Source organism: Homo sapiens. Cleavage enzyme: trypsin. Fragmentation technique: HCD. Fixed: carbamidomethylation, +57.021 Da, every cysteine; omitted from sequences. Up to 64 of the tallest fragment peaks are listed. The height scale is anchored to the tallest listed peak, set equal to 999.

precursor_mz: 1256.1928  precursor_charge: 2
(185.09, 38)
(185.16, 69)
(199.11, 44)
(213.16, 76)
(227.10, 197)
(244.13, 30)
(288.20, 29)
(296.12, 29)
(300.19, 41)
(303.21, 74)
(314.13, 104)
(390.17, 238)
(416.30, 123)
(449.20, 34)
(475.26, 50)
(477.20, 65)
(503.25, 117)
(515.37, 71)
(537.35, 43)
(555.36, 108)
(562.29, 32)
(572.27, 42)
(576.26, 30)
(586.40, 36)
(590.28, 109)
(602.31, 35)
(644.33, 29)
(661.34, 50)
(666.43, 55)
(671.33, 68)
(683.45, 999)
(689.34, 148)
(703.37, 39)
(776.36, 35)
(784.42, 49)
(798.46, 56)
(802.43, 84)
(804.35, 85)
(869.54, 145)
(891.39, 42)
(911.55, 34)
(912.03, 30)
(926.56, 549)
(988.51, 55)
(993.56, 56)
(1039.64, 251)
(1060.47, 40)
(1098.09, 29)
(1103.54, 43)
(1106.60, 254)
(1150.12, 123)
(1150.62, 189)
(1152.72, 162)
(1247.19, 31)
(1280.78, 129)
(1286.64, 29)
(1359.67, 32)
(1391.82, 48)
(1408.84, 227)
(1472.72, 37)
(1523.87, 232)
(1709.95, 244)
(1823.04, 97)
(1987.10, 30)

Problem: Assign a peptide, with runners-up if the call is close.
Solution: VLSPEYLWDQQLLGWPAVLRK
Probability: 0.99

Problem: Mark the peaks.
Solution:
* 185.09 = SP internal
* 185.16 = a2
* 199.11 = PE-CO internal
* 213.16 = b2
* 227.10 = PE internal
* 296.12 = SPE-H2O internal
* 300.19 = b3
* 303.21 = y2
* 314.13 = SPE internal
* 390.17 = PEY internal
* 416.30 = y3
* 477.20 = SPEY internal
* 503.25 = PEYL internal
* 515.37 = y4
* 537.35 = PAVLR internal
* 586.40 = y5
* 666.43 = y6-NH3
* 671.33 = b6-H2O
* 683.45 = y6
* 689.34 = b6
* 784.42 = b7-H2O
* 802.43 = b7
* 804.35 = PEYLWD internal
* 869.54 = y7
* 912.03 = y15(2+)
* 926.56 = y8
* 988.51 = b8
* 993.56 = y16(2+)
* 1039.64 = y9
* 1098.09 = y18-NH3(2+)
* 1103.54 = b9
* 1106.60 = y18(2+)
* 1150.12 = y19(2+)
* 1150.62 = y19(2+) 13C
* 1152.72 = y10
* 1247.19 = prec-H2O(2+)
* 1280.78 = y11
* 1359.67 = b11
* 1391.82 = y12-NH3
* 1408.84 = y12
* 1472.72 = b12
* 1523.87 = y13
* 1709.95 = y14
* 1823.04 = y15